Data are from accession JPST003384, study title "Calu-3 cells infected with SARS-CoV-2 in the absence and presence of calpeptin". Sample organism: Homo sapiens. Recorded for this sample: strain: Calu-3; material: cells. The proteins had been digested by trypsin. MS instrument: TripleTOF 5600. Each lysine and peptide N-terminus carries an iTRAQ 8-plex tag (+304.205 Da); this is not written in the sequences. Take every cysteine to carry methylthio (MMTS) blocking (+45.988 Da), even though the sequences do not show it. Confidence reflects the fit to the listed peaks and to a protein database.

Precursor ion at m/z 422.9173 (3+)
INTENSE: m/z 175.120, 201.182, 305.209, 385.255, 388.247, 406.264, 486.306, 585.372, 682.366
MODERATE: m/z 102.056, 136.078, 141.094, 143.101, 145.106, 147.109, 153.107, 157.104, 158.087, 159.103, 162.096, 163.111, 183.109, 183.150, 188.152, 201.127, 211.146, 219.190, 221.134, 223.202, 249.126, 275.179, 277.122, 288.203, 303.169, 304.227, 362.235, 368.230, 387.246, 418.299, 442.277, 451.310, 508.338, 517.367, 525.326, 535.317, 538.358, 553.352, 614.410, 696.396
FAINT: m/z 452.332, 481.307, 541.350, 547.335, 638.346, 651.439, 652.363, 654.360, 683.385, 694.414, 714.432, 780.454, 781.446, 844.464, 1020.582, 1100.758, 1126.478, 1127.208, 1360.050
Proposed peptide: TFEVTPIR (0.99)
Modified residues: only the fixed ones | Chemical formula: C51[13C]7H95N14[15N]O16 | Theoretical neutral mass: 1265.7286 Da | Matched intensity: 34% | Protein: Delta(14)-sterol reductase LBR (LBR, Q14739) | Position in protein: 196-203 | Neutral mass: 1265.730 Da
Peak labels:
- 385.255: y3
- 682.366: b3
- 175.120: y1
- 486.306: y4
- 585.372: y5
- 406.264: b1
- 288.203: y2
- 535.317: b2-H2O
- 525.326: a2
- 102.056: Imm-E
- 368.230: y3-NH3
- 696.396: y6-H2O
- 844.464: y7-NH3
- 781.446: b4